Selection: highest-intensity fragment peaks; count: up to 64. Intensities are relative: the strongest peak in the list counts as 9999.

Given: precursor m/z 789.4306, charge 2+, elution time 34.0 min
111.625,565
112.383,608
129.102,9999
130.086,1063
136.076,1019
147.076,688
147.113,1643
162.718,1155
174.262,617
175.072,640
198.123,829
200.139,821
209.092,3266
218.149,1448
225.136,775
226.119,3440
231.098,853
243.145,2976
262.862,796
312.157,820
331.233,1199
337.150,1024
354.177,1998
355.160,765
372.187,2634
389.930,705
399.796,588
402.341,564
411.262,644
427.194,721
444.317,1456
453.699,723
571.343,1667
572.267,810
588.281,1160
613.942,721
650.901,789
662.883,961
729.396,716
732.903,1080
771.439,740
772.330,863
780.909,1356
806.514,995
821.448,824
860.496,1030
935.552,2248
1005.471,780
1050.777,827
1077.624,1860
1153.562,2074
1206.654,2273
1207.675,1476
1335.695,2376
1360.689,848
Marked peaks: 147.113: y1, 218.149: y2, 331.233: y3, 444.317: y4, 806.514: y7, 935.552: y8, 1077.624: y10, 1206.654: y11, 1335.695: y12, 243.145: b2, 372.187: b3, 572.267: b5, 1360.689: b12, 129.102: y1-H2O, 130.086: y1-NH3, 200.139: y2-H2O, 225.136: b2-H2O, 226.119: b2-NH3, 354.177: b3-H2O, 355.160: b3-NH3, 780.909: precursor-NH3(2+), 136.076: imm. Y
Best candidate: NKEEAAEYAKLLAK
Confidence: secure
Other contenders: nothing close
Calculated monoisotopic mass: 1576.8461 Da
Precursor error: +0.4 ppm
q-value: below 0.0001
Protein: Small ribosomal subunit protein eS6 (RPS6, P62753)
Protein's organism: Homo sapiens
Measured neutral mass: 1576.847 Da

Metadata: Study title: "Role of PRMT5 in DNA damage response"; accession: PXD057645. Sample organism: Homo sapiens. The protein sample was treated with trypsin for digestion. Peptides were fragmented with HCD and the spectra were recorded on Orbitrap Exploris 240.